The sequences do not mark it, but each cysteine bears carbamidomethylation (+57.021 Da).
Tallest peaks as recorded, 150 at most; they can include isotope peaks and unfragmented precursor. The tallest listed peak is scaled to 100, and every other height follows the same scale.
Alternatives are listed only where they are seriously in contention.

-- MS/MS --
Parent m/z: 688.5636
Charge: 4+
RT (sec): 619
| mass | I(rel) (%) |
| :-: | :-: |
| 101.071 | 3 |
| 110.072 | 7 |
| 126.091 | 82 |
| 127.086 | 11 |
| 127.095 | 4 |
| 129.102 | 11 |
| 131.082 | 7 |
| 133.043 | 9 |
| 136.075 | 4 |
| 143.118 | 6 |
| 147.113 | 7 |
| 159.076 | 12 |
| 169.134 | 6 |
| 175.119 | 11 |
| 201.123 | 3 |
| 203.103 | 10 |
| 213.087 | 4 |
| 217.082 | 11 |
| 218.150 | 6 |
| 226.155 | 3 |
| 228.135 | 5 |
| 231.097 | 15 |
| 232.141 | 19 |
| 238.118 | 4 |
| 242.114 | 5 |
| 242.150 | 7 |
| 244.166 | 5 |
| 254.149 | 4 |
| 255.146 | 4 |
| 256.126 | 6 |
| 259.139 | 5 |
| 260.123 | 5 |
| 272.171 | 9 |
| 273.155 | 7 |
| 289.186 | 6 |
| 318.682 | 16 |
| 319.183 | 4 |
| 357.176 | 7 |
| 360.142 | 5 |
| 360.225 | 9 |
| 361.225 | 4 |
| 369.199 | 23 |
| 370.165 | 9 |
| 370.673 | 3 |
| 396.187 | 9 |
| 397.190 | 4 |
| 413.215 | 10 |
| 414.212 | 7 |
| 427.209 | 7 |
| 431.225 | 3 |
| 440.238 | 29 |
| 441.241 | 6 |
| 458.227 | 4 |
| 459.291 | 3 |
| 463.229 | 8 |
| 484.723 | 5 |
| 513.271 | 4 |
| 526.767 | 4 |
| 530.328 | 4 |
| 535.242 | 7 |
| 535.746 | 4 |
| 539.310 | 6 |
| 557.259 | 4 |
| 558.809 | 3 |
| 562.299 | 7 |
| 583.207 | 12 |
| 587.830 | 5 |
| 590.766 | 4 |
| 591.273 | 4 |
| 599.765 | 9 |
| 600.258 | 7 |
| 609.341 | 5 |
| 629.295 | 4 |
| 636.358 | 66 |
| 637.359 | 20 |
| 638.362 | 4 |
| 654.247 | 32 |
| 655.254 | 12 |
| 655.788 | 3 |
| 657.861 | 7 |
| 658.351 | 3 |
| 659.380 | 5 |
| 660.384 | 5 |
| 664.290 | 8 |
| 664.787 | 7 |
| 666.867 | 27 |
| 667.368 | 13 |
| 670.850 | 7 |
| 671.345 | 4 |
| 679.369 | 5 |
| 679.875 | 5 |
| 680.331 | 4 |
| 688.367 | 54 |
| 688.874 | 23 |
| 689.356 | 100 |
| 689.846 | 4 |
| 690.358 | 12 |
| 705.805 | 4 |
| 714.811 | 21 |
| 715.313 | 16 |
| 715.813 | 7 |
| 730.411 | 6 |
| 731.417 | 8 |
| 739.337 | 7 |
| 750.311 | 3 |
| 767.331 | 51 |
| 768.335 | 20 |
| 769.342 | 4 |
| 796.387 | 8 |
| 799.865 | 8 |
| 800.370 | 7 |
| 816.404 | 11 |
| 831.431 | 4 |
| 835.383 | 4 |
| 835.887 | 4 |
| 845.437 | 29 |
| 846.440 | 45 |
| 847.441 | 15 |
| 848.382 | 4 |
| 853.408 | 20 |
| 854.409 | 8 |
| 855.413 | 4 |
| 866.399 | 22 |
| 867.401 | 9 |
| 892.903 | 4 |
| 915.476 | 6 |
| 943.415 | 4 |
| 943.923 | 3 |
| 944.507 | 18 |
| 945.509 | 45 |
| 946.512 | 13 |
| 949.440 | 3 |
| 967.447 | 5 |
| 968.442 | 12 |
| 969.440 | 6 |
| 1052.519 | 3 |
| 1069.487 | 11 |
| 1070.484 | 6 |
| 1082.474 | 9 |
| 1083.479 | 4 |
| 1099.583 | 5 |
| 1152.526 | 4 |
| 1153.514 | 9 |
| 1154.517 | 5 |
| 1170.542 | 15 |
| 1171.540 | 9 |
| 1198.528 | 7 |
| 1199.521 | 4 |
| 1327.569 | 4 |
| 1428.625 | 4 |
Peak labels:
- 175.12: y1
- 232.14: y2
- 369.20: y3
- 440.24: y4
- 539.31: y5
- 636.36: y6
- 318.68: y6++
- 796.39: y7
- 853.41: y8
- 427.21: y8++
- 968.44: y9
- 484.72: y9++
- 1069.49: y10
- 535.24: y10++
- 1198.53: y11
- 599.77: y11++
- 1327.57: y12
- 664.29: y12++
- 1428.63: y13
- 714.81: y13++
- 799.87: y14++
- 835.38: y15++
- 557.26: y15+++
- 892.90: y16++
- 943.42: y17++
- 217.08: b2
- 583.21: b5
- 654.25: b6
- 767.33: b7
- 866.40: b8
- 967.45: b9
- 1082.47: b10
- 1153.51: b11
- 590.77: y11-H2O++
- 705.81: y13-H2O++
- 750.31: b7-NH3
- 848.38: b8-H2O
- 949.44: b9-H2O
- 739.34: a7
- 201.12: internal-VT
- 203.10: internal-TE-CO
- 213.09: internal-TE-H2O
- 231.10: internal-TE
- 242.15: internal-AK[Acetyl]
- 357.18: internal-DAK[Acetyl]
- 360.14: internal-TEE
- 458.23: internal-TDAK[Acetyl]
- 110.07: H immonium
- 126.09: K(ac)-NH3 immonium
- 133.04: C(cam) immonium
- 143.12: K(ac) immonium
- 127.10: K(ac)-NH3 immonium 13C
- 319.18: y6++ 13C
- 441.24: y4 13C
- 535.75: y10++ 13C
- 637.36: y6 13C
- 638.36: y6 13C2
- 655.25: b6 13C
- 664.79: y12++ 13C
- 715.31: y13++ 13C
- 715.81: y13++ 13C2
- 768.34: b7 13C
- 769.34: b7 13C2
- 800.37: y14++ 13C
- 835.89: y15++ 13C
- 854.41: y8 13C
- 855.41: y8 13C2
- 867.40: b8 13C
- 943.92: y17++ 13C
- 969.44: y9 13C
- 1070.48: y10 13C
- 1083.48: b10 13C
- 1154.52: b11 13C
- 1199.52: y11 13C
Candidates, best first:
1. SENHDAIVTDAK[Acetyl]TEETDGCPVAHGR - near certain, 99%
PTMs: acetylation on K12; Bonds covered: 21 of 24; Protein's organism: Streptomyces coelicolor; Observed mass: 2750.225 Da; Residues the ladder does not order: S1-E2, N3-D5

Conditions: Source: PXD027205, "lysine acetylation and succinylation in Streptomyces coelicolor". The sample material stems from Streptomyces coelicolor. Sample details: strain: M145; material: mycelium cells; medium: TSB with 50 mM glucose; time: log phase, 2 days. The protein sample was treated with trypsin for digestion. Spectra were recorded on Q Exactive HF-X using HCD fragmentation.